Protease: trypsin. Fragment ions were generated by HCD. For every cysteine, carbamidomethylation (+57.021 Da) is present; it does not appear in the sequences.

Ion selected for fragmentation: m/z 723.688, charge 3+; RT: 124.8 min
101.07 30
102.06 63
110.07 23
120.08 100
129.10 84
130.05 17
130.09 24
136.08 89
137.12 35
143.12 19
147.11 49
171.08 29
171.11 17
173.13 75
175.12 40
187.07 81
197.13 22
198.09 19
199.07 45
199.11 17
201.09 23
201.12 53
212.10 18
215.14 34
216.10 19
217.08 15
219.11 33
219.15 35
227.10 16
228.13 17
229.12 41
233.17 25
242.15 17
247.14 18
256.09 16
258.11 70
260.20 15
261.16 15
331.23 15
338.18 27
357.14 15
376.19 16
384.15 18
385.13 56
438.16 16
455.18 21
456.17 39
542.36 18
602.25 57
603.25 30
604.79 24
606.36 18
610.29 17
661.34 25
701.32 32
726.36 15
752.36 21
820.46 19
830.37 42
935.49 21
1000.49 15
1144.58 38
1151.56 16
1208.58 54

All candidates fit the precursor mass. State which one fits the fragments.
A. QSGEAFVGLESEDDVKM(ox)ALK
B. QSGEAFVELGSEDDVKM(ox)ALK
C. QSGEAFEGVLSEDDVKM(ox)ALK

Chosen: B (QSGEAFVELGSEDDVKM(ox)ALK).

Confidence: 99%
Assignments: {"101.07": "a1+", "102.06": "immonium E", "120.08": "immonium F", "129.10": "y1-H2O+", "130.09": "y1-NH3+", "143.12": "int. LG-CO", "147.11": "y1+", "171.11": "int. LG", "187.07": "int. GE", "198.09": "b2-H2O+", "199.07": "b2-NH3+", "201.09": "int. EA", "201.12": "int. VE-CO", "216.10": "b2+", "217.08": "int. SE", "219.11": "int. AF", "219.15": "int. FV-CO", "229.12": "int. VE", "247.14": "int. FV", "256.09": "b3-NH3+", "258.11": "int. GEA", "260.20": "y2+", "331.23": "y3+", "376.19": "int. FVE", "384.15": "b4-H2O+", "385.13": "b4-NH3+", "455.18": "b5-H2O+", "456.17": "b5-NH3+", "542.36": "y5-CH4SO+", "602.25": "b6-H2O+", "603.25": "b6-NH3+", "604.79": "y11++", "606.36": "y5+", "661.34": "y12++", "701.32": "b7-H2O+", "820.46": "y7+", "830.37": "b8-H2O+", "935.49": "y8+", "1000.49": "b10-H2O+", "1144.58": "y11-CH4SO+", "1151.56": "y10+", "1208.58": "y11+"}